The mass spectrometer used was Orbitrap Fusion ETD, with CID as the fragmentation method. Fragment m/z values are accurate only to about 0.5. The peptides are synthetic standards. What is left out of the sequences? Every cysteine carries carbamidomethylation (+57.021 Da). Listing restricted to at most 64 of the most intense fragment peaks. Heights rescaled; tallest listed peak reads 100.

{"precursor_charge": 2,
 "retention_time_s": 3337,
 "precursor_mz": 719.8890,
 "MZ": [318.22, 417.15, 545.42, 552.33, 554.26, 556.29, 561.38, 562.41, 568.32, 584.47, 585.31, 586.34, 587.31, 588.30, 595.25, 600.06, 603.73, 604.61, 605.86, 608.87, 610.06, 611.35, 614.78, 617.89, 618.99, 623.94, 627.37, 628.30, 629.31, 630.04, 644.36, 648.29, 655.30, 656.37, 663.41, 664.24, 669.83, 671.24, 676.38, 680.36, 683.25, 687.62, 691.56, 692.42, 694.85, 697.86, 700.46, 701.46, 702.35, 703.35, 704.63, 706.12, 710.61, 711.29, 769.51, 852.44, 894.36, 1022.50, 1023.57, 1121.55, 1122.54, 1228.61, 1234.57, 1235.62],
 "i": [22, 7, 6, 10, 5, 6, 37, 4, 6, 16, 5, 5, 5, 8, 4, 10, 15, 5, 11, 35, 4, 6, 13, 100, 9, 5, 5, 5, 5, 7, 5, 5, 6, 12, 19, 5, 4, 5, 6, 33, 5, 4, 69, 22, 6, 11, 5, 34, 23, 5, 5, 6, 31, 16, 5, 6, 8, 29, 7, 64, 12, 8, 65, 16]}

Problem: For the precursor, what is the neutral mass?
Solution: 1437.763 Da, which is the difference m/z − 1.00728 multiplied by 2.

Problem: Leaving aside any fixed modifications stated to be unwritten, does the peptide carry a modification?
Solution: No.

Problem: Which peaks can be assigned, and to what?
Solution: 318.22 = y2; 417.15 = y3; 545.42 = y4; 852.44 = y7; 605.86 = y11++; 587.31 = b6; 644.36 = b7; 894.36 = b9; 1022.50 = b10; 1121.55 = b11; 561.38 = b11++; 1234.57 = b12; 617.89 = b12++; 710.61 = precursor-H2O++; 1023.57 = b10 iso1; 1122.54 = b11 iso1; 1235.62 = b12 iso1

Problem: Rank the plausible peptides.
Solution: DLGTSLGHLQVLW
ID confidence: very high

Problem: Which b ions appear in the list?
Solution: b6, b7, b9, b10, b11 and b12.

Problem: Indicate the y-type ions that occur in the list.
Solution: y2, y3, y4, y7 and y11.

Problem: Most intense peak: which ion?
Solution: You are looking at b12++ at m/z 617.89, which corresponds to the first 12 residues (DLGTSLGHLQVL), charge 2+.

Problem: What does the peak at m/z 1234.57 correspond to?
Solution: At m/z 1234.57 the ion is b12, which denotes the first 12 residues (DLGTSLGHLQVL), charge 1+.